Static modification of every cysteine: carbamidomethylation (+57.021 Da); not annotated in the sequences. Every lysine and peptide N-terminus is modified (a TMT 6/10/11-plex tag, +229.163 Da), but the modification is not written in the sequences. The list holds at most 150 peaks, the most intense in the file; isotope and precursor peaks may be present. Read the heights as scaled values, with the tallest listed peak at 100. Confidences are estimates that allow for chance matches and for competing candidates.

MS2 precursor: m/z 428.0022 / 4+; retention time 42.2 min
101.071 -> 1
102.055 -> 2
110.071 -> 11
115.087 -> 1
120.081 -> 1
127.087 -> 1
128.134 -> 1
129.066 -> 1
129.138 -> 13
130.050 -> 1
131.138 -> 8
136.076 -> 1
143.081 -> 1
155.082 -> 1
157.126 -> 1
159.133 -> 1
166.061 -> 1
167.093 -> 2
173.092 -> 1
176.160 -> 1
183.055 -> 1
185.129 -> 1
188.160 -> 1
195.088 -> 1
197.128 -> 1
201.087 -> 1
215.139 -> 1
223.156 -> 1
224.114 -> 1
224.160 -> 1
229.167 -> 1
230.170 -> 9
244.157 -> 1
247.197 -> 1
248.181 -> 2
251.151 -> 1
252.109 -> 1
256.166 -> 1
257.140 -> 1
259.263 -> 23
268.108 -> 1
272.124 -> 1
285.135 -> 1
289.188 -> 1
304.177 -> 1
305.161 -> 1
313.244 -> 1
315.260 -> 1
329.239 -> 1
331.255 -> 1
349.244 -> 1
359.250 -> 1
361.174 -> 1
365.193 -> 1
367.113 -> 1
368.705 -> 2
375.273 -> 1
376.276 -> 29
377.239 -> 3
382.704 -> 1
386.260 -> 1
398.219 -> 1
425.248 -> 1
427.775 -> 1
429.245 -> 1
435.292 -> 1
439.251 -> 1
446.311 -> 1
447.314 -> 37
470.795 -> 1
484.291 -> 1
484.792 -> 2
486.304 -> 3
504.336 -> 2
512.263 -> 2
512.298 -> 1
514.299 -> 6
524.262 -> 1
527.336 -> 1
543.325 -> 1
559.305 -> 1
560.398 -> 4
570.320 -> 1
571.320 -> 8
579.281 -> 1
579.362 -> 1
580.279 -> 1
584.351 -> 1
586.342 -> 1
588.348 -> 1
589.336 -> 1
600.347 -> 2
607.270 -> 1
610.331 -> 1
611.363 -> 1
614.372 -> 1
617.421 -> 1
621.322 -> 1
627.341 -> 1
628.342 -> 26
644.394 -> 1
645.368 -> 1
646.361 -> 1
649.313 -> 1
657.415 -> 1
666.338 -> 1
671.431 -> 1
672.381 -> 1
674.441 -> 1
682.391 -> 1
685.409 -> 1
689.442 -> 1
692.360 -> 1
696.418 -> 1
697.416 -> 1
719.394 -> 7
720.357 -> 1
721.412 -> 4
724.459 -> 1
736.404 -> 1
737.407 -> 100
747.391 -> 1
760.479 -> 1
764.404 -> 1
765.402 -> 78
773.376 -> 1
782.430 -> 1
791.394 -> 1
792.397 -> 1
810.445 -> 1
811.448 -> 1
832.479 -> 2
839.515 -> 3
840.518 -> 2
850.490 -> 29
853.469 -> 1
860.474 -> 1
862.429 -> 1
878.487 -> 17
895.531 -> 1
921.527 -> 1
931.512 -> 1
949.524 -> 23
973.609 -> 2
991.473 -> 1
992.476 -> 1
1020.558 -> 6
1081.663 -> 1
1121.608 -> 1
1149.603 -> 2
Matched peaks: 376.276 -> y1+ +K; 447.314 -> y2+ +A; 560.398 -> y3+ +I; 689.442 -> y4+ +E; 760.479 -> y5+ +A; 1081.663 -> y8+ +HIA; 377.239 -> b1+ +F; 514.299 -> b2+ +H; 571.320 -> b3+ +G; 628.342 -> b4+ +G; 765.402 -> b5+ +H; 878.487 -> b6+ +I; 949.524 -> b7+ +A; 1020.558 -> b8+ +A; 1149.603 -> b9+ +E; 359.250 -> y1-NH3+; 671.431 -> y4-H2O+; 610.331 -> b4-H2O+; 747.391 -> b5-H2O+; 860.474 -> b6-H2O+; 931.512 -> b7-H2O+; 349.244 -> a1+; 486.304 -> a2+; 543.325 -> a3+; 600.347 -> a4+; 737.407 -> a5+; 850.490 -> a6+; 921.527 -> a7+; 1121.608 -> a9+; 115.087 -> int(AA-CO); 143.081 -> int(AA); 167.093 -> int(HG-CO); 173.092 -> int(AE-CO); 185.129 -> int(IA); 195.088 -> int(HG); 201.087 -> int(AE); 223.156 -> int(HI-CO); 251.151 -> int(HI); 252.109 -> int(HGG); 256.166 -> int(IAA); 272.124 -> int(AAE); 365.193 -> int(GGHI); 102.055 -> E immonium; 110.071 -> H immonium; 120.081 -> F immonium; 230.170 -> whole tag; 128.134 -> tag reporter; 129.138 -> tag reporter; 131.138 -> tag reporter
Likeliest peptide: FHGGHIAAEIAK
Confidence in the match: 0.99
Also possible: none close
Modified residues: only the fixed ones | Elemental formula: C73[13C]8H127N19[15N]2O19 | Theoretical neutral mass: 1707.9826 Da | Mass error: -1.7 ppm | Bonds covered: 11 of 11 | Measured neutral mass: 1707.980 Da

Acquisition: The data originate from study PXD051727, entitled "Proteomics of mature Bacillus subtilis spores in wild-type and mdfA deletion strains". The sample was obtained from Bacillus subtilis PY79. Recorded for this sample: strain: PY79; material: mature spores; extract: high pH reversed-phase peptide fraction; fraction: 5. The digesting enzyme was trypsin. MS instrument: Orbitrap Fusion.